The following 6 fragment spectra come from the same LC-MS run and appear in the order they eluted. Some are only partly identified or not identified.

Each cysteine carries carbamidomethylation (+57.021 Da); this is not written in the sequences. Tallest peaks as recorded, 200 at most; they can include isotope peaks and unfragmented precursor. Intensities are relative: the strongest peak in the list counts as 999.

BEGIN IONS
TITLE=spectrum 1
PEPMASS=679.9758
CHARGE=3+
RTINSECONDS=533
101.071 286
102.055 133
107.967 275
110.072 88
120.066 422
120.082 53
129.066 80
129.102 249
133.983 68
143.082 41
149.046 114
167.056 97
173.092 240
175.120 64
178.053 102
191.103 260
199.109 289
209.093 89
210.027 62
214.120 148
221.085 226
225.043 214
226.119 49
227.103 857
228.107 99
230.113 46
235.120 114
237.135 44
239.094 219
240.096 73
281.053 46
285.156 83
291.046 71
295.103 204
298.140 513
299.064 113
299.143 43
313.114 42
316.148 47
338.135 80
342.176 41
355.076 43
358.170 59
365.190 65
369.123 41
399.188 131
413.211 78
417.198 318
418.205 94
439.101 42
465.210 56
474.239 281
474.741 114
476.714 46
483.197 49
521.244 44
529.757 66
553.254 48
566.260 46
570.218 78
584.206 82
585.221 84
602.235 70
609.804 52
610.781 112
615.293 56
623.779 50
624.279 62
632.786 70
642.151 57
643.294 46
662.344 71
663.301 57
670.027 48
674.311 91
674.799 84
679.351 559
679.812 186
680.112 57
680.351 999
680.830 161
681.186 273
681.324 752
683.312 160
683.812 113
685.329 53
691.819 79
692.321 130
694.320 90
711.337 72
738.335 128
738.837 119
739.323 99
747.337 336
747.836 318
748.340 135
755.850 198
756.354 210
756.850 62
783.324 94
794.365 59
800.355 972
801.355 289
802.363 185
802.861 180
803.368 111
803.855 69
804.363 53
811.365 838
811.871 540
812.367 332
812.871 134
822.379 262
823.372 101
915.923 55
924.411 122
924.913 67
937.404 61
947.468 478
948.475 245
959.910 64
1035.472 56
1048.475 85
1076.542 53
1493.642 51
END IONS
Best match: KNAGNAEDPHTETQQPEAT (confidence 90%)
Peak assignments: 101.071: imm(Q), 102.055: y1-H2O+, 110.072: imm(H), 120.066: y1+, 173.092: y2-H2O+, 191.103: y2+, 226.119: b2-NH3+, 298.140: int. PEA, 299.143: int. PEA isotope, 358.170: int. TQQ, 399.188: y4-H2O+, 417.198: y4+, 418.205: y4+ isotope, 465.210: int. PHTE, 566.260: int. PHTET, 610.781: y11-H2O++, 623.779: b12-H2O++, 624.279: b12-H2O++ isotope, 632.786: b12++, 674.799: b13-NH3++, 683.312: b13++, 683.812: b13++ isotope, 685.329: b7+, 694.320: int. PHTETQ, 738.335: b14-H2O++, 738.837: b14-H2O++ isotope, 747.337: b14++, 747.836: b14++ isotope, 748.340: b14++ 2nd isotope, 756.354: y7-H2O+, 783.324: b8-NH3+, 800.355: b8+, 801.355: b8+ isotope, 802.363: b8+ 2nd isotope, 803.368: b8+ 3rd isotope, 811.365: b15++, 811.871: b15++ isotope, 812.367: b15++ 2nd isotope, 812.871: b15++ 3rd isotope, 924.411: b17++, 924.913: b17++ isotope

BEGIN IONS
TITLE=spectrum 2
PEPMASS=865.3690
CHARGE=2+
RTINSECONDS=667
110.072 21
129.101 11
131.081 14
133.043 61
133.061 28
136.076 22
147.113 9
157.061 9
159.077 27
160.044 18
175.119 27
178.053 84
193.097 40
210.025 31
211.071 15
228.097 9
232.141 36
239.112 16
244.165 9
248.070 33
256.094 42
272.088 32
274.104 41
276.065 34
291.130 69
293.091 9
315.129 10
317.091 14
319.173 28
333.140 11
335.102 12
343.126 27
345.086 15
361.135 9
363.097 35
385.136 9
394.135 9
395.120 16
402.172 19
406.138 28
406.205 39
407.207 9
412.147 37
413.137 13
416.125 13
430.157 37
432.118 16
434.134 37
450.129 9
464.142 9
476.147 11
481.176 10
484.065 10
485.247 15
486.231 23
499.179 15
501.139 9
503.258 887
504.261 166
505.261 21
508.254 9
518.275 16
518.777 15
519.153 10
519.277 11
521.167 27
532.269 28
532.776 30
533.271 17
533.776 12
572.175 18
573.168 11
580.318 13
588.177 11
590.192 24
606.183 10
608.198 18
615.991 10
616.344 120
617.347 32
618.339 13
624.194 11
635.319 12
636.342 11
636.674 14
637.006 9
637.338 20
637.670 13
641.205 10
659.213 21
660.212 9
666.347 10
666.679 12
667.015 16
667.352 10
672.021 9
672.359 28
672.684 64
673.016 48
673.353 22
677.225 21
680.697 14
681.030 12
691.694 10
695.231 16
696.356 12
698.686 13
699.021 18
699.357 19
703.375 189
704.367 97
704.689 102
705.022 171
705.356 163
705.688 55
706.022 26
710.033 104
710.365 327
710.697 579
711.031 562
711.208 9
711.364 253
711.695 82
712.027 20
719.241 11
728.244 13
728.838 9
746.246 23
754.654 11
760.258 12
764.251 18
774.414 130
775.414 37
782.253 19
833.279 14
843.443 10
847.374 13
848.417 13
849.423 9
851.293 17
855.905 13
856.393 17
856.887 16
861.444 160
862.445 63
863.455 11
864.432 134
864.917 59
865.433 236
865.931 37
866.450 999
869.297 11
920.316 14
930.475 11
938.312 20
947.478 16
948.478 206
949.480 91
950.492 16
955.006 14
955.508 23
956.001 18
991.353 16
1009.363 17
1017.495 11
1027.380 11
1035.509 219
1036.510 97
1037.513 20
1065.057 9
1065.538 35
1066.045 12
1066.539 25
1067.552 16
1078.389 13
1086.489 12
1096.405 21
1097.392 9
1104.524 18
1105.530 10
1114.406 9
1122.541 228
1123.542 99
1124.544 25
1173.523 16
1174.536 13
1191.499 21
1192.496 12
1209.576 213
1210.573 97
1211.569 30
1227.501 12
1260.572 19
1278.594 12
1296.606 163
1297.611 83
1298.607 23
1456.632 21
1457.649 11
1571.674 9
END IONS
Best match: ASDCSSSSSSASLPSSGR (confidence 99%)
Peak assignments: 131.081: a2+, 133.043: imm(C(cam)), 159.077: b2+, 175.119: y1+, 232.141: y2+, 248.070: int. CS, 256.094: b3-H2O+, 274.104: b3+, 276.065: int. DC, 317.091: int. CSS-H2O, 319.173: y3+, 333.140: int. SSSA, 335.102: int. CSS, 345.086: int. SDC-H2O, 363.097: int. SDC, 406.138: a4+, 406.205: y4+, 407.207: y4+ isotope, 416.125: b4-H2O+, 434.134: b4+, 450.129: int. SDCS, 485.247: y5-H2O+, 486.231: y5-NH3+, 503.258: y5+, 504.261: y5+ isotope, 505.261: y5+ 2nd isotope, 521.167: b5+, 590.192: b6-H2O+, 608.198: b6+, 616.344: y6+, 617.347: y6+ isotope, 677.225: b7-H2O+, 695.231: b7+, 703.375: y7+, 764.251: b8-H2O+, 774.414: y8+, 775.414: y8+ isotope, 851.293: b9-H2O+, 861.444: y9+, 862.445: y9+ isotope, 863.455: y9+ 2nd isotope, 869.297: b9+, 930.475: y10-H2O+, 938.312: b10-H2O+, 948.478: y10+, 949.480: y10+ isotope, 1009.363: b11-H2O+, 1017.495: y11-H2O+, 1035.509: y11+, 1036.510: y11+ isotope, 1037.513: y11+ 2nd isotope, 1104.524: y12-H2O+, 1105.530: y12-H2O+ isotope, 1114.406: b12+, 1122.541: y12+, 1123.542: y12+ isotope, 1124.544: y12+ 2nd isotope, 1209.576: y13+, 1210.573: y13+ isotope, 1211.569: y13+ 2nd isotope, 1278.594: y14-H2O+, 1296.606: y14+, 1297.611: y14+ isotope, 1298.607: y14+ 2nd isotope, 1456.632: y15+, 1571.674: y16+

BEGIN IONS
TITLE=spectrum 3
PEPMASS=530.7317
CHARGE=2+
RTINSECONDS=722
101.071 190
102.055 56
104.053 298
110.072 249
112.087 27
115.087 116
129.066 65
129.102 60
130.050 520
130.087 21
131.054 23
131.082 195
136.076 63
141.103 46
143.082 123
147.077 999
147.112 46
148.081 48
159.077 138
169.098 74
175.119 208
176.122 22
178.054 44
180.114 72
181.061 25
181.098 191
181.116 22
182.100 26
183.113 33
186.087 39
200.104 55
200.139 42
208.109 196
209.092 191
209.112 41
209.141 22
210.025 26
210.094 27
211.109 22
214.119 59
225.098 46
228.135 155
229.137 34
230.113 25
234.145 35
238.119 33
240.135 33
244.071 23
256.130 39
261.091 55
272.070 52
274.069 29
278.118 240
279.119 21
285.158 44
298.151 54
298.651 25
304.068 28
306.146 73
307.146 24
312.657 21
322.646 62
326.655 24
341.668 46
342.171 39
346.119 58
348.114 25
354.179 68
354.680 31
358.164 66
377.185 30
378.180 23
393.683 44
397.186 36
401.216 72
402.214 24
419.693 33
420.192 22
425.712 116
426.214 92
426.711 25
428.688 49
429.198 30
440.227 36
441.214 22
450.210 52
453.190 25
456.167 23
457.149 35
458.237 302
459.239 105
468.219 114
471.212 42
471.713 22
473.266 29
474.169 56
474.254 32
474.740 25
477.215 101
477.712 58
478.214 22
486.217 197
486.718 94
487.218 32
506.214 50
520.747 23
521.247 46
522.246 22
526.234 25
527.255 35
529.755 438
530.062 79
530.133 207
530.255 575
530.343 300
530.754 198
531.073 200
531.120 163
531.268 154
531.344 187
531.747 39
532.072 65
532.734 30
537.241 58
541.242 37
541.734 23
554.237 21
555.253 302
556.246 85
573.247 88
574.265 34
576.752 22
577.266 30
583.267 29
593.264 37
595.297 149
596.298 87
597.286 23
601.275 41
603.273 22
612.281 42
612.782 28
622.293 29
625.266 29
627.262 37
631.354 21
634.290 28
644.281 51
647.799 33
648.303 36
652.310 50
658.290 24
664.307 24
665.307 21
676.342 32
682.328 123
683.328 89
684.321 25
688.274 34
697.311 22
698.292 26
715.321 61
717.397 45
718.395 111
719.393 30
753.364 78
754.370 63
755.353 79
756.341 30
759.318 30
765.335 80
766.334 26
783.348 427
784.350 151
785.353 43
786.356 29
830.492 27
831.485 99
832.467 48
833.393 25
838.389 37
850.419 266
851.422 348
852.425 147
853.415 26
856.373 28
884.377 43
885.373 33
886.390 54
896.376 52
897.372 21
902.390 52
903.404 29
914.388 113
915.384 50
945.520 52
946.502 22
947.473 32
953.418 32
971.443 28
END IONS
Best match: SAATHSPMMQ (confidence 99%)
Peak assignments: 101.071: imm(Q), 104.053: imm(M), 110.072: imm(H), 129.066: y1-H2O+, 130.050: y1-NH3+, 131.054: y1-NH3+ isotope, 131.082: a2+, 147.077: y1+, 148.081: y1+ isotope, 159.077: b2+, 230.113: b3+, 261.091: y2-NH3+, 278.118: y2+, 279.119: y2+ isotope, 326.655: b7++, 397.186: int. ATHS, 440.227: a5+, 450.210: b5-H2O+, 453.190: int. HSPM, 468.219: b5+, 506.214: y4+, 527.255: a6+, 537.241: b6-H2O+, 555.253: b6+, 634.290: b7-H2O+, 652.310: b7+, 755.353: a8+, 765.335: b8-H2O+, 766.334: b8-H2O+ isotope, 783.348: b8+, 784.350: b8+ isotope, 785.353: b8+ 2nd isotope, 786.356: b8+ 3rd isotope, 884.377: y8-H2O+, 885.373: y8-H2O+ isotope, 886.390: a9+, 896.376: b9-H2O+, 897.372: b9-H2O+ isotope, 902.390: y8+, 914.388: b9+, 915.384: b9+ isotope

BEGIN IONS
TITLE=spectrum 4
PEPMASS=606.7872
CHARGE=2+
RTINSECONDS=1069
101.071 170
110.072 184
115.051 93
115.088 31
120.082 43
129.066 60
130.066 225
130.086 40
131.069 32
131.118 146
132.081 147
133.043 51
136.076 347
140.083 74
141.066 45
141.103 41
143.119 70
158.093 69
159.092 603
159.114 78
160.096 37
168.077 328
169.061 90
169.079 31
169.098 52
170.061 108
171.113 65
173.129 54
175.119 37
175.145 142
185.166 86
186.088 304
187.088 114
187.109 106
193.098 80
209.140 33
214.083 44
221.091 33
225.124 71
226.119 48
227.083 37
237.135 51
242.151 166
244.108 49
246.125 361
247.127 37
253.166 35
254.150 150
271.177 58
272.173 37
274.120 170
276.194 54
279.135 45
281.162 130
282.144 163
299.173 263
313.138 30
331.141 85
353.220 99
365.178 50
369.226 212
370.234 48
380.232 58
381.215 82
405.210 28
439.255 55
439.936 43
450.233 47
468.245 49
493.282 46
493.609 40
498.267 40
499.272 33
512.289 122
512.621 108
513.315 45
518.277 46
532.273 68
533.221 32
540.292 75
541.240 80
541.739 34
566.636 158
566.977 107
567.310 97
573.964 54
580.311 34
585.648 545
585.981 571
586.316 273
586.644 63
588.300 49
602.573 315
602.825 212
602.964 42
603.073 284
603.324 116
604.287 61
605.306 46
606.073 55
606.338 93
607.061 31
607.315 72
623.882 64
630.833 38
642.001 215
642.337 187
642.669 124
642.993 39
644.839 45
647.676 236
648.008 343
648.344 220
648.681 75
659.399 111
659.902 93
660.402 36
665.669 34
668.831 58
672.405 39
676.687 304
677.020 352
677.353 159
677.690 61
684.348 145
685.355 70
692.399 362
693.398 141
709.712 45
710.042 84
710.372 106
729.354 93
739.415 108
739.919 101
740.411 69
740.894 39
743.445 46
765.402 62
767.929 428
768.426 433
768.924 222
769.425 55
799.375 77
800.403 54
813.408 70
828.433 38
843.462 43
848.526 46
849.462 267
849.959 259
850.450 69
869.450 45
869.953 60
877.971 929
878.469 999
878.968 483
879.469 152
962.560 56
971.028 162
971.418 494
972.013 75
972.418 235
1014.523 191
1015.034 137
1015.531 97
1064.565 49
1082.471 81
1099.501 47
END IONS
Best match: IQGDDWEPRP (confidence 85%)
Peak assignments: 101.071: imm(Q), 159.092: imm(W), 160.096: imm(W) isotope, 225.124: b2-NH3+, 242.151: b2+, 271.177: a3+, 272.173: y2+, 281.162: b3-H2O+, 282.144: b3-NH3+, 299.173: b3+, 369.226: y3+, 498.267: y4+, 541.240: y9-H2O++, 541.739: y9-H2O++ isotope, 684.348: y5+, 685.355: y5+ isotope, 799.375: y6+, 971.418: y8+, 972.418: y8+ isotope

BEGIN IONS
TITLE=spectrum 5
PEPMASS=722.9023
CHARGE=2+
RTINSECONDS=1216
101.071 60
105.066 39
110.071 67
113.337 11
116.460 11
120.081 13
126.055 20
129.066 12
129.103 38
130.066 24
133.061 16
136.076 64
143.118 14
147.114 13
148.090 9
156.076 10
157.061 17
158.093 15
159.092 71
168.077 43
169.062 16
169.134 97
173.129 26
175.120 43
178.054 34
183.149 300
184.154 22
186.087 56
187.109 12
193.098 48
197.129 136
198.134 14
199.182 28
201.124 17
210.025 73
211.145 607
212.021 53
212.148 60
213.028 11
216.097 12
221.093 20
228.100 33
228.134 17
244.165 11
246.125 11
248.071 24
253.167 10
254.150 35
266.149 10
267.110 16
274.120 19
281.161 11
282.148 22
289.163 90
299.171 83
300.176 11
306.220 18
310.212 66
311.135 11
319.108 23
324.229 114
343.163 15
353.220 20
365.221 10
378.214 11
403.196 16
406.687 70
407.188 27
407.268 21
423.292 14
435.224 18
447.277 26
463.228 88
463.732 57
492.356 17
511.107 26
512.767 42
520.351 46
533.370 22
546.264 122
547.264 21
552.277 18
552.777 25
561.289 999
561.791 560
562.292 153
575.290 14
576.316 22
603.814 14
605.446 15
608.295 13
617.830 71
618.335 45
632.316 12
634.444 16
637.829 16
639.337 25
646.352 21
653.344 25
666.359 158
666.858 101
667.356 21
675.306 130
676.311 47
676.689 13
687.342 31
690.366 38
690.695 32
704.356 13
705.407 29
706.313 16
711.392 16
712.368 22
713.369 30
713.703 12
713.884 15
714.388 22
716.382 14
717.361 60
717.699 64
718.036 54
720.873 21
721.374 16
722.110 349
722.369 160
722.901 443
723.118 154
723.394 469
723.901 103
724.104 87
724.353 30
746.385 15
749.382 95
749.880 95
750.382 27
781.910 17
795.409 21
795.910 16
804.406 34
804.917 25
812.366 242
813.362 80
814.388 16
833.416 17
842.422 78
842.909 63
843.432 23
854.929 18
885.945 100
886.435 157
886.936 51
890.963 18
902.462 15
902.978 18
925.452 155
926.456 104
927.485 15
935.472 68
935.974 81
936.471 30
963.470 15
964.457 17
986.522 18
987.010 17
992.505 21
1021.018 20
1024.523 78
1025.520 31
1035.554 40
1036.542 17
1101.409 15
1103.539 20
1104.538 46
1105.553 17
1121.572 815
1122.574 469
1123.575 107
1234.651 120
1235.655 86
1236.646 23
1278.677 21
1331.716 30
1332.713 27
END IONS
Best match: IPIPVLHEGAENR (confidence 99%)
Peak assignments: 101.071: int. GA-CO, 110.071: imm(H), 129.066: int. GA, 158.093: y1-NH3+, 169.134: int. PV-CO, 175.120: y1+, 183.149: a2+, 184.154: a2+ isotope, 197.129: int. PV, 198.134: int. PV isotope, 211.145: b2+, 212.148: b2+ isotope, 267.110: int. HE, 289.163: y2+, 306.220: b3-H2O+, 310.212: int. IPV, 324.229: b3+, 406.687: y7++, 407.188: y7++ isotope, 407.268: int. PIPV, 463.228: y8++, 463.732: y8++ isotope, 492.356: a5+, 512.767: y9++, 520.351: b5+, 546.264: y5+, 547.264: y5+ isotope, 552.777: y10-NH3++, 561.289: y10++, 561.791: y10++ isotope, 562.292: y10++ 2nd isotope, 576.316: int. PVLHE, 617.830: y11++, 618.335: y11++ isotope, 666.359: y12++, 666.858: y12++ isotope, 667.356: y12++ 2nd isotope, 675.306: y6+, 676.311: y6+ isotope, 714.388: precursor-NH3++, 722.901: precursor++, 812.366: y7+, 813.362: y7+ isotope, 925.452: y8+, 926.456: y8+ isotope, 1024.523: y9+, 1025.520: y9+ isotope, 1104.538: y10-NH3+, 1121.572: y10+, 1122.574: y10+ isotope, 1123.575: y10+ 2nd isotope, 1234.651: y11+, 1235.655: y11+ isotope, 1331.716: y12+, 1332.713: y12+ isotope

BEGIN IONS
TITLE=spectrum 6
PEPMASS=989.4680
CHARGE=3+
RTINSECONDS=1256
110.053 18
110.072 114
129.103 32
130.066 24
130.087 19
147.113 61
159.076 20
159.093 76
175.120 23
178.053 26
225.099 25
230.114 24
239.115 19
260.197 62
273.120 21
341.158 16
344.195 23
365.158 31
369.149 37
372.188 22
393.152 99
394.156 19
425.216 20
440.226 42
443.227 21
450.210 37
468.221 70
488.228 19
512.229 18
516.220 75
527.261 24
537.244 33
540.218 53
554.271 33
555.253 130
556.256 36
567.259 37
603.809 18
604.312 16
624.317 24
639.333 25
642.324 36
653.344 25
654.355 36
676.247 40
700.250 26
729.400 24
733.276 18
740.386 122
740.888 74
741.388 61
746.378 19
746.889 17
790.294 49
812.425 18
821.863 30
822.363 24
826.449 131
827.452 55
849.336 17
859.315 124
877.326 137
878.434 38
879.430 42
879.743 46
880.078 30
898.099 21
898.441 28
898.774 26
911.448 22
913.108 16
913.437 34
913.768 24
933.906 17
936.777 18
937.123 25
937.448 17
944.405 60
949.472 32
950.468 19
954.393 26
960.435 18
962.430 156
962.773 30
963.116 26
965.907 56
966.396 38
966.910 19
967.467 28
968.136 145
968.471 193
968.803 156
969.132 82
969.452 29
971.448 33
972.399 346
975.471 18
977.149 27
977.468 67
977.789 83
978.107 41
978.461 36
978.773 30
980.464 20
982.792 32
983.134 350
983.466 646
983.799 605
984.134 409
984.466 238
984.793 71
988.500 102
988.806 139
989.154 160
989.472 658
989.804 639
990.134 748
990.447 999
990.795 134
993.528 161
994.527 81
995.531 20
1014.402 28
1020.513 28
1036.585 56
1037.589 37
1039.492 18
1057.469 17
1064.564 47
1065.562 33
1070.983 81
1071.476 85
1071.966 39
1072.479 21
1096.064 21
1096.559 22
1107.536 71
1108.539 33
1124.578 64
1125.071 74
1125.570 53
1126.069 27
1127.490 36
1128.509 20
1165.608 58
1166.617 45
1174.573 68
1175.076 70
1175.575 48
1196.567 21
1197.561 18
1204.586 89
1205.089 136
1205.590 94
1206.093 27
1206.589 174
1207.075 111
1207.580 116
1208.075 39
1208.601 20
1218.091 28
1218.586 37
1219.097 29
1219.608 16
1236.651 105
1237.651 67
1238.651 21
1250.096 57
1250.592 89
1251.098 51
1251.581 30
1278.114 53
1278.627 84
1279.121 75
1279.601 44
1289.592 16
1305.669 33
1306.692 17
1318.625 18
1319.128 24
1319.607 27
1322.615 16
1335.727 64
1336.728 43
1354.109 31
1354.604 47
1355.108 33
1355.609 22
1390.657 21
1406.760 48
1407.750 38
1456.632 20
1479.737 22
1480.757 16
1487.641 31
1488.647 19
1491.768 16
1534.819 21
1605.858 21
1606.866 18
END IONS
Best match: SAATHSPMM(ox)QVASGN(deam)GDRDPLPPGWEIK (confidence 55%) / SAATHSPM(ox)MQVASGN(deam)GDRDPLPPGWEIK (confidence 30%)
Peak assignments (first sequence): 110.072: imm(H), 129.103: y1-H2O+, 130.087: y1-NH3+, 147.113: y1+, 159.076: b2+, 159.093: imm(W), 230.114: b3+, 260.197: y2+, 440.226: a5+, 450.210: b5-H2O+, 468.221: b5+, 527.261: a6+, 537.244: b6-H2O+, 555.253: b6+, 556.256: b6+ isotope, 567.259: int. PPGWE, 654.355: y11++, 729.400: y6+, 740.386: y13++, 740.888: y13++ isotope, 741.388: y13++ 2nd isotope, 826.449: y7+, 827.452: y7+ isotope, 936.777: y26+++, 965.907: b19++, 968.136: precursor-CH4SO+++, 968.471: precursor-CH4SO+++ isotope, 968.803: precursor-CH4SO+++ 2nd isotope, 969.132: precursor-CH4SO+++ 3rd isotope, 989.472: precursor+++, 989.804: precursor+++ isotope, 990.134: precursor+++ 2nd isotope, 1036.585: y9+, 1037.589: y9+ isotope, 1070.983: b21++, 1071.476: b21++ isotope, 1218.091: y23-CH4SO++, 1218.586: y23-CH4SO++ isotope, 1219.097: y23-CH4SO++ 2nd isotope, 1219.608: y23-CH4SO++ 3rd isotope, 1250.096: y23++, 1250.592: y23++ isotope, 1251.098: y23++ 2nd isotope, 1251.581: b13-CH4SO+, 1318.625: y24++, 1319.128: y24++ isotope, 1354.109: b26++, 1354.604: b26++ isotope, 1355.108: b26++ 2nd isotope, 1355.609: b26++ 3rd isotope, 1487.641: b15+, 1488.647: b15+ isotope

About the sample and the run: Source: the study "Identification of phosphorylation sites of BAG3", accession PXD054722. This sample is of Homo sapiens origin. The study asks which BAG3 residues are phosphorylated by CaMKII, a kinase activated during proteasome inhibition. FLAG-tagged BAG3 was co-expressed in HEK293 cells with an empty Myc vector or with CaMKIIβ or CaMKIIδ (D-S) Myc constructs. BAG3 was then immunopurified and its phosphosites were mapped by LC-MS/MS. Digestion: trypsin. Setup: Q Exactive, HCD.